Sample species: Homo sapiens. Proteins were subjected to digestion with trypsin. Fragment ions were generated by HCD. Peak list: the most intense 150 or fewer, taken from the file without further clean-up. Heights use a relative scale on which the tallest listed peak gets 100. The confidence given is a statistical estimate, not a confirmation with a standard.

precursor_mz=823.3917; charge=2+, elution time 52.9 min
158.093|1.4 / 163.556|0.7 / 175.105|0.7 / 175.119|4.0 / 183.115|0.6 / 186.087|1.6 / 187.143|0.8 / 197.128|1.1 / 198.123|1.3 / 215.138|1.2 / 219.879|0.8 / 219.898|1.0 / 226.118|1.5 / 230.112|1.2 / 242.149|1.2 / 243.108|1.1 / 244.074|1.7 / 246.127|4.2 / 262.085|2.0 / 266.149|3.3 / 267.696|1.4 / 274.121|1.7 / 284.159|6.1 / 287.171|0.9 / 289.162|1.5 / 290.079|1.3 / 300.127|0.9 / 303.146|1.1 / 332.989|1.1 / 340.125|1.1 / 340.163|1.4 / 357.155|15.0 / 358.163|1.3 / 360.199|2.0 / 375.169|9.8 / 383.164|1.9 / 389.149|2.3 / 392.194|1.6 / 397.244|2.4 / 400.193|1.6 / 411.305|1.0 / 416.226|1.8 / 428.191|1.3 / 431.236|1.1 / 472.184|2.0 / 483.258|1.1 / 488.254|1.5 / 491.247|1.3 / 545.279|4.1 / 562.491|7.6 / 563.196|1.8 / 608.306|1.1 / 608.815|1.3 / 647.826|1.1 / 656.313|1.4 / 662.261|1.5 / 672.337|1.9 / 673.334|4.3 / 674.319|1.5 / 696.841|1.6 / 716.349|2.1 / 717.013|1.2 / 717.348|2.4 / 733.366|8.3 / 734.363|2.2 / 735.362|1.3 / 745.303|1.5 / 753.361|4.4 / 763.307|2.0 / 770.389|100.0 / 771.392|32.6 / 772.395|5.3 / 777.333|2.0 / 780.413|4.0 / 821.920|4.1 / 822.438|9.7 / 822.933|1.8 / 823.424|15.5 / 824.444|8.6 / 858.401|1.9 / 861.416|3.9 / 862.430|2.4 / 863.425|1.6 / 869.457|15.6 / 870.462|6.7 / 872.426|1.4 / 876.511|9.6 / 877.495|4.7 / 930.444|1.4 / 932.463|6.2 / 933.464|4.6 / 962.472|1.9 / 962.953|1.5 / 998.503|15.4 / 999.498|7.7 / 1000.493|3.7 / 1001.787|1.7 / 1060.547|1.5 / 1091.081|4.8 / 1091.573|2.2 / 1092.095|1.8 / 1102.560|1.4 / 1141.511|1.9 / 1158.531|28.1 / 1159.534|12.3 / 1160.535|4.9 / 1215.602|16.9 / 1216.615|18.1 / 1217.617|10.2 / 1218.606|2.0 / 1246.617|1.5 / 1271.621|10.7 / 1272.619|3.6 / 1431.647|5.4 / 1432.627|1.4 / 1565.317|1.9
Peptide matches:
* ITC[+57.0215]LC[+57.0215]Q[+0.9840]VPQNAANR [secure, 99%]
Modified residues: carbamidomethylation on C3, carbamidomethylation on C5 and deamidation on Q6 | Molecular formula: C66H112N22O23S2 | Monoisotopic mass: 1644.7712 Da | Mass error: -1.4 ppm | Intensity explained: 59% | Cleavages seen: 12 of 13 | Organism: Homo sapiens | Measured neutral mass: 1644.769 Da | Order taken from the database: I1-T2
Fragment assignments: y7 = 770.389, y7 isotope = 771.392, y10 = 1158.531, y8 = 869.457, y9 = 998.503, b3-H2O = 357.155, y10 isotope = 1159.534, y11 = 1271.621, b3 = 375.169, y9 isotope = 999.498, y8 isotope = 870.462, y12 = 1431.647, y7 2nd isotope = 772.395, y10 2nd isotope = 1160.535, y7-NH3 = 753.361, y6 = 673.334, internal-C[+57.0215]L-CO = 246.127, y5 = 545.279, y1 = 175.119, y9 2nd isotope = 1000.493, y11 isotope = 1272.619, internal-C[+57.0215]Q[+0.9840]V = 389.149, b6 = 777.333, y3 = 360.199, internal-TC[+57.0215] = 262.085, y10-NH3 = 1141.511, internal-C[+57.0215]LC[+57.0215]Q[+0.9840] = 563.196, internal-C[+57.0215]L = 274.121, internal-TC[+57.0215]-H2O = 244.074, internal-NA = 186.087, b4 = 488.254, internal-PQ = 226.118, y2 = 289.162, internal-PQN = 340.163, y6-NH3 = 656.313, y1-NH3 = 158.093, internal-C[+57.0215]Q[+0.9840] = 290.079, internal-PQ-CO = 198.123, b2 = 215.138, b2-H2O = 197.128, y4 = 431.236, internal-QN = 243.108, a2 = 187.143